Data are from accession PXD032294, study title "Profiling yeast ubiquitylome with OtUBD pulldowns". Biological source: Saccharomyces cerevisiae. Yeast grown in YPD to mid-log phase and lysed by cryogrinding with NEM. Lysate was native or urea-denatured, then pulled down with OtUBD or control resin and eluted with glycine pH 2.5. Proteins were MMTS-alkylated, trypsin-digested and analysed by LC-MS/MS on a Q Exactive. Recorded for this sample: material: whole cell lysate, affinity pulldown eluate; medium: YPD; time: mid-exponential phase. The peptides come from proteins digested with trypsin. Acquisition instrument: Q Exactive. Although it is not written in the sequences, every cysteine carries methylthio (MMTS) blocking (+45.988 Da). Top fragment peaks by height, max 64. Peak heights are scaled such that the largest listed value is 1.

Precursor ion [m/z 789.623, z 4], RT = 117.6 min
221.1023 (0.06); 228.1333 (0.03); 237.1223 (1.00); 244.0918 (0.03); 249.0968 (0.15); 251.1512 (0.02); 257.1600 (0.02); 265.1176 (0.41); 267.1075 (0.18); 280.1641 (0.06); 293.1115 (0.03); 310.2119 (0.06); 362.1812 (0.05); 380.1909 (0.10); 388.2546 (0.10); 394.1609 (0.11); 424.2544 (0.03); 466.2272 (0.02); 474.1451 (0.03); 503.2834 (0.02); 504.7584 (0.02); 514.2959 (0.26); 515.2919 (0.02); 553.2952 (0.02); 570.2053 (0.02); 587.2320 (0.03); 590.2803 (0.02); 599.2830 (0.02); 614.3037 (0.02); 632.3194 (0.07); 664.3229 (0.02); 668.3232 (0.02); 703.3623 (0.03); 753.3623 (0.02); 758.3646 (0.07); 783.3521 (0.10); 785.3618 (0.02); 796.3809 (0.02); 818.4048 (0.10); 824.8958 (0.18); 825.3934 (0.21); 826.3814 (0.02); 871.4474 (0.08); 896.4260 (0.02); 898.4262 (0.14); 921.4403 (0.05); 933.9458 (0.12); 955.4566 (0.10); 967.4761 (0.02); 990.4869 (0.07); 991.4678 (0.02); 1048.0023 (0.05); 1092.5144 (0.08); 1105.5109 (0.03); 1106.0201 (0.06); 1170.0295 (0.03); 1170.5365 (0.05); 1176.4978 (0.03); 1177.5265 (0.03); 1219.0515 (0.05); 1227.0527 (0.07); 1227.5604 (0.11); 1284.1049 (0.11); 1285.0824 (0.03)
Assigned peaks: y3 +LQK at 388.2546; y4 +D at 503.2834; y5 +E at 632.3194; y6 +W at 818.4048; y7 +H at 955.4566; y8 +H at 1092.5144; y13(2+) at 796.3809; y14(2+) +G at 824.8958; y15(2+) +F at 898.4262; y15(3+) at 599.2830; y16(2+) +A at 933.9458; y17(2+) +L at 990.4869; y18(2+) +D at 1048.0023; y19(2+) +D at 1105.5109; y20(2+) +E at 1170.0295; y21(2+) +N at 1227.0527; y24(3+) +PVL at 921.4403; b2 +TY at 265.1176; b3 +E at 394.1609; b5 +PV at 590.2803; b6 +L at 703.3623; b10 at 1176.4978; y2-18 at 257.1600; y5-18 at 614.3037; a2 at 237.1223; precursor-17(4+) at 785.3618; internal LN at 228.1333; internal NE at 244.0918; internal YE at 293.1115; internal PVL at 310.2119; internal PVLN at 424.2544; internal NEDD at 474.1451; internal PVLNE at 553.2952; internal PVLNED at 668.3232; y14(2+) 13C at 825.3934; y19(2+) 13C at 1106.0201; y20(2+) 13C at 1170.5365; y21(2+) 13C at 1227.5604
Putative IDs:
  TYEPVLNEDDLAFGGEANKHHWEDLQK, almost certain, 99%
Calculated monoisotopic mass: 3154.4632 Da
Intensity explained: 69%
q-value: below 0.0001
Protein: 26S proteasome regulatory subunit RPN5 (RPN5, Q12250)
Taxon: Saccharomyces cerevisiae
Precursor neutral mass: 3154.463 Da
Residues whose order the peaks leave open: T1-Y2, P4-V5, G15-K19, L25-K27